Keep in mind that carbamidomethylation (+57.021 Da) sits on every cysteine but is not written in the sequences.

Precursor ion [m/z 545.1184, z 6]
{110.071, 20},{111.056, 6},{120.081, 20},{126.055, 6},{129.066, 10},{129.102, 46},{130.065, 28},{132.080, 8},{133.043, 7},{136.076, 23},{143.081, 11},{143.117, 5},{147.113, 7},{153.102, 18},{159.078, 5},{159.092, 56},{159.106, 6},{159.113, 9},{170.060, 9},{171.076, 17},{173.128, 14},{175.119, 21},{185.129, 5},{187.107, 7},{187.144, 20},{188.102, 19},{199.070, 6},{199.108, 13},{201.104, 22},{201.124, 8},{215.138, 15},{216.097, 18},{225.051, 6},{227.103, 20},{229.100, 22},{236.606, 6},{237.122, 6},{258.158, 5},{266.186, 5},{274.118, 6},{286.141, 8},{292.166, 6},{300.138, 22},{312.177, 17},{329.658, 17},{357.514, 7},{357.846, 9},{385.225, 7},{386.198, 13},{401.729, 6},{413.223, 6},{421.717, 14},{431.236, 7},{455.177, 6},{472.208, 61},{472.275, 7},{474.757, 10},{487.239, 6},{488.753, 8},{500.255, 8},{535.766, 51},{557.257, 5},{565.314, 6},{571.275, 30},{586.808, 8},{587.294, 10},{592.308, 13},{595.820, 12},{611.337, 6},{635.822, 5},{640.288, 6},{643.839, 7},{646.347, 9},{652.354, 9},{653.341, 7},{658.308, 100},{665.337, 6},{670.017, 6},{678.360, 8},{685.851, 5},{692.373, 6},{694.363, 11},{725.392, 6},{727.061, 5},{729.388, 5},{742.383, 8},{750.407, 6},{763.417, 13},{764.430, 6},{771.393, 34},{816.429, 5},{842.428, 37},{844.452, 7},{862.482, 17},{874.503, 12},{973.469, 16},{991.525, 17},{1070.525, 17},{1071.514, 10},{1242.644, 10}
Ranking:
* NTSSNRPLSPHLTIYKWSLPMALSVCHR | probable, 90%
Monoisotopic mass: 3264.6648 Da | Share of listed intensity explained: 62% | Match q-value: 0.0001 | Protein: Succinate dehydrogenase cytochrome b560 subunit, mitochondrial (Sdhc, Q9CZB0) | Stretches of unproven order: N1-T2, S3-H11, L12-W17
Peak identities:
658.308 y5
472.208 y3
159.092 imm W
535.766 y9^2+
842.428 y7
771.393 y6
571.275 y4
136.076 imm Y
201.104 internal-PM-CO
300.138 internal-PMA
229.100 internal-PM
175.119 y1
110.071 imm H
187.144 internal-LT-CO
188.102 a2
216.097 b2
329.658 y5^2+
1070.525 y9
312.177 y2
973.469 y8
215.138 internal-LT
421.717 y7^2+
173.128 internal-LS-CO
386.198 y6^2+
592.308 y10^2+
694.363 b13-H2O^2+
587.294 b11-H2O^2+
357.846 y9^3+ 13C
159.113 internal-SV-CO
201.124 internal-LS
500.255 internal-PMALS
286.141 y4^2+
357.514 y9^3+
187.107 internal-SV
643.839 b12-H2O^2+
133.043 imm C(cam)
455.177 y3-NH3
413.223 internal-LPMA
199.070 b2-NH3
292.166 internal-YK
274.118 internal-WS
692.373 y17^3+
487.239 y8^2+
640.288 y5-H2O
725.392 internal-PHLTIY
236.606 y3^2+
635.822 y11^2+
185.129 internal-AL

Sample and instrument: Taxonomy: Mus musculus. Recorded for this sample: genotype: wild type; material: kidney; extract: integral membrane fraction (carbonate-extracted); time: adult. Proteins were subjected to digestion with trypsin.